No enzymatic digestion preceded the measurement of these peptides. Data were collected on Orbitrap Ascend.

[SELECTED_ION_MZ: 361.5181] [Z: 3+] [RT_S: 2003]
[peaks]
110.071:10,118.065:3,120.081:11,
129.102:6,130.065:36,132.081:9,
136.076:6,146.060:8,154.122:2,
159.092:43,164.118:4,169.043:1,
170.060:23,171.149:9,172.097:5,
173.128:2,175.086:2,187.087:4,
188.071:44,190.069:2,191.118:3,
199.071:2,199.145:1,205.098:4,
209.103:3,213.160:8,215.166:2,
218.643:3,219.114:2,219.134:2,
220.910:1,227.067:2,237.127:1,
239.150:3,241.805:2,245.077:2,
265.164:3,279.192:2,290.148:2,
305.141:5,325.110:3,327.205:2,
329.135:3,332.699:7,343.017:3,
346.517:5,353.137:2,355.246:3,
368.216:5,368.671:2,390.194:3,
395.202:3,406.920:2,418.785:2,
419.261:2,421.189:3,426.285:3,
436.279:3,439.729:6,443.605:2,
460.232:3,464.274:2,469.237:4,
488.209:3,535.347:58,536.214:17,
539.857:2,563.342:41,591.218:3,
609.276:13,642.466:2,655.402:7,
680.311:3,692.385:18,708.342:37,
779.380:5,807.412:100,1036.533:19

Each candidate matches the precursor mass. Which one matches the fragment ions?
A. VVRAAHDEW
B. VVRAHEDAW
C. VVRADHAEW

It's B: VVRAHEDAW. b and y ions matched: 6 for A, 9 for B and 6 for C.

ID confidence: 99%
Matched peaks: 110.071 imm(H), 159.092 imm(W), 171.149 a2, 187.087 y1-H2O, 199.145 b2, 205.098 y1, 329.135 y5++, 355.246 b3, 395.202 b7-H2O++, 426.285 b4, 439.729 b8++, 464.274 int VRAH, 535.347 a5, 563.342 b5, 692.385 b6, 807.412 b7